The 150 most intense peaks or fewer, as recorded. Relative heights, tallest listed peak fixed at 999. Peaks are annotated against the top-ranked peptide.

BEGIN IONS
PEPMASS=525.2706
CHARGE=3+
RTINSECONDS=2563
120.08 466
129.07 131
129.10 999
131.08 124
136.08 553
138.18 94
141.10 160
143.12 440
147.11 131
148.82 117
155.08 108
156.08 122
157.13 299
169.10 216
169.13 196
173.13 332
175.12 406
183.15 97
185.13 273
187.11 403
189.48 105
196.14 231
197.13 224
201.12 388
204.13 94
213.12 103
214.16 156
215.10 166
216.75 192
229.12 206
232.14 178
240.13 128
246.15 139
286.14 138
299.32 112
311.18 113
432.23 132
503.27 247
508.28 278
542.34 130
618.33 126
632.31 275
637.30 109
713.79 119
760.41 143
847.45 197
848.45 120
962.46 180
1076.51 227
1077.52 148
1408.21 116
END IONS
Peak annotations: y1 (175.12), y2 (246.15), y3 (432.23), y4 (503.27), y5 (632.31), y6 (760.41), y7 (847.45), y8 (962.46), y9 (1076.51), b2 (185.13), a2 (157.13), internal AVD (286.14), y7 isotope (848.45), y9 isotope (1077.52)
Call: IAVDVNDSKEAWAR
Probability: 99%
Formula: C68H108N20O23
Calculated mass: 1572.7896 Da
Error: +0.2 ppm
Share of listed intensity explained: 27%
Backbone bonds with an ion: 10 of 13
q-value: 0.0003
Neutral mass: 1572.790 Da
Specificity: one end was not made by the enzyme
Order not fixed by the main ion series: I1-A2, V3-V5

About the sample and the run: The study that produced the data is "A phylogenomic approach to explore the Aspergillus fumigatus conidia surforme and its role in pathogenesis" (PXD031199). Conditions of this sample: material: conidial surface peptides (trypsin shaving); medium: potato dextrose agar. The proteins were cleaved with trypsin. The mass spectrometer was Q Exactive HF.